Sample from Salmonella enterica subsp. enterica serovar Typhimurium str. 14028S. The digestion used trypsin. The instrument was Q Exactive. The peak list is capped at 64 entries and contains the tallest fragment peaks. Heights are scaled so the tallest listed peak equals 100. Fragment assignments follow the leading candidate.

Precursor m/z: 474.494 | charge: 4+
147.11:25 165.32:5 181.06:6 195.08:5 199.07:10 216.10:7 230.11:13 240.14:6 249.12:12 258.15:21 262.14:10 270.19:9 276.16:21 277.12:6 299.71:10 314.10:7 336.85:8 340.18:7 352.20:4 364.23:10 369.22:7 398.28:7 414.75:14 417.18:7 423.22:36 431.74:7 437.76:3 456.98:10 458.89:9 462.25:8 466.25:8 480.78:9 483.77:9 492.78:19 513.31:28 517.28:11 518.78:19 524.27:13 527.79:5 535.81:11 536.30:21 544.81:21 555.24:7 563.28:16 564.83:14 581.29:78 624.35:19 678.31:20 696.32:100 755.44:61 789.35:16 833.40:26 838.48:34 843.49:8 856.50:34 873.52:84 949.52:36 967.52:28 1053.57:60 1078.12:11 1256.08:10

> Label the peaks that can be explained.
  696.32 y6
  581.29 y5
  755.44 b6
  1053.57 b9-H2O
  423.22 y3
  856.50 b7
  838.48 b7-H2O
  967.52 b8-NH3
  513.31 b4
  147.11 y1
  276.16 y2
  258.15 y2-H2O
  536.30 b9 2+
  678.31 y6-H2O
  492.78 b8 2+
  563.28 y5-H2O
  230.11 internal TQ
  524.27 y4
  249.12 internal TF
  270.19 b2
  483.77 b8-H2O 2+
  398.28 b3
  216.10 internal QS
  369.22 b6-H2O 2+
  277.12 internal FE
  527.79 b9-NH3 2+

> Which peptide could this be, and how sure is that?
RLKDLETQSQDGTFEK
How sure: 0.99

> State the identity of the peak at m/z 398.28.
The peak at m/z 398.28 is the ion b3, which here means the first 3 residues (RLK), charge 1+.

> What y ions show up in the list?
y1, y2, y3, y4, y5 and y6.

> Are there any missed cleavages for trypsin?
2 (after R1 and K3).

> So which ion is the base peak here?
The ion observed at m/z 696.32 is y6. It represents the last 6 residues (DGTFEK), charge 1+.